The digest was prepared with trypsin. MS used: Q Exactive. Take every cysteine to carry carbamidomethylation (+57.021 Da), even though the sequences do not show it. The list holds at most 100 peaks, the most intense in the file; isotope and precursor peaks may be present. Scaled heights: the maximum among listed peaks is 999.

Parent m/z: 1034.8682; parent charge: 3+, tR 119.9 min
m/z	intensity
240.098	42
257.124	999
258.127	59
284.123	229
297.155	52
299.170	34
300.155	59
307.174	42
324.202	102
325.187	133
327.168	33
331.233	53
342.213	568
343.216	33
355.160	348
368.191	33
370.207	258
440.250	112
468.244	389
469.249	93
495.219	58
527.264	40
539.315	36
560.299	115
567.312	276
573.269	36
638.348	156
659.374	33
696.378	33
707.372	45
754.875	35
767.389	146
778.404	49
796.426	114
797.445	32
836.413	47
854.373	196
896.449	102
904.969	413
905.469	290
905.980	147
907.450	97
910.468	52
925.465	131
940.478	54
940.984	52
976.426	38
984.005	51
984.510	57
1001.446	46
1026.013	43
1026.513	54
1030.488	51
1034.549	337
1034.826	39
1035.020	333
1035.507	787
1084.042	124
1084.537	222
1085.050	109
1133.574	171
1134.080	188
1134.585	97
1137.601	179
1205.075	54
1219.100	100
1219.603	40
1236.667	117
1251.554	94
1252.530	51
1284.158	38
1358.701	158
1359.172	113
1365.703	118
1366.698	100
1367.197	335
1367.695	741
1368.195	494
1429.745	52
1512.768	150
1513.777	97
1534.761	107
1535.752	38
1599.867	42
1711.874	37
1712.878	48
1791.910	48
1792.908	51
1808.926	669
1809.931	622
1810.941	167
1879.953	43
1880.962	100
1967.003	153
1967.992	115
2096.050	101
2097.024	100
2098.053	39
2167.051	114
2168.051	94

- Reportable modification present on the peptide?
  None.

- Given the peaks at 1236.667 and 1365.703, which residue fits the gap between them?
  The gap is 129.036, which matches glutamate (E), residue mass 129.043.

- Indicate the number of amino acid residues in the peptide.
  30 residues long.

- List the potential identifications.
  1. AQGIPADAIVAESAPAQFEVNLNHVNDALK (99%)

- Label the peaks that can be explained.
  y3 at 331.233 | y5 at 560.299 | y6 at 659.374 | y7 at 796.426 | y8 at 910.468 | y10 at 1137.601 | y11 at 1236.667 | y12 at 1365.703 | y13 at 1512.768 | y15 at 1711.874 | y16 at 1808.926 | y16++ at 904.969 | y17 at 1879.953 | y17++ at 940.478 | y18 at 1967.003 | y18++ at 984.005 | y19 at 2096.050 | y20 at 2167.051 | y20++ at 1084.042 | y21++ at 1133.574 | y26++ at 1367.197 | b3 at 257.124 | b4 at 370.207 | y7-H2O at 778.404 | y16-NH3 at 1791.910 | y16-NH3++ at 896.449 | y26-NH3++ at 1358.701 | b3-NH3 at 240.098 | a4 at 342.213 | internal PAD at 284.123 | internal PAQ at 297.155 | internal QGI at 299.170 | internal DAI at 300.155 | internal SAPA at 327.168 | internal PADA at 355.160 | internal APAQ at 368.191 | internal PADAI at 468.244 | internal PADAIV at 567.312 | internal PAQFE at 573.269 | b3 isotope at 258.127 | a4 isotope at 343.216 | internal PADAI isotope at 469.249 | y16++ isotope at 905.469 | y17++ isotope at 940.984 | y18++ isotope at 984.510 | y20++ isotope at 1084.537 | y21++ isotope at 1134.080 | y21++ 2nd isotope at 1134.585 | y12 isotope at 1366.698 | y26++ isotope at 1367.695 | y26++ 2nd isotope at 1368.195 | y13 isotope at 1513.777 | y15 isotope at 1712.878 | y16-NH3 isotope at 1792.908 | y16 isotope at 1809.931 | y16 2nd isotope at 1810.941 | y18 isotope at 1967.992 | y20 isotope at 2168.051

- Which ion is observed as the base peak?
  Peak m/z 257.124 -> b3: the first 3 residues (AQG), charge 1+.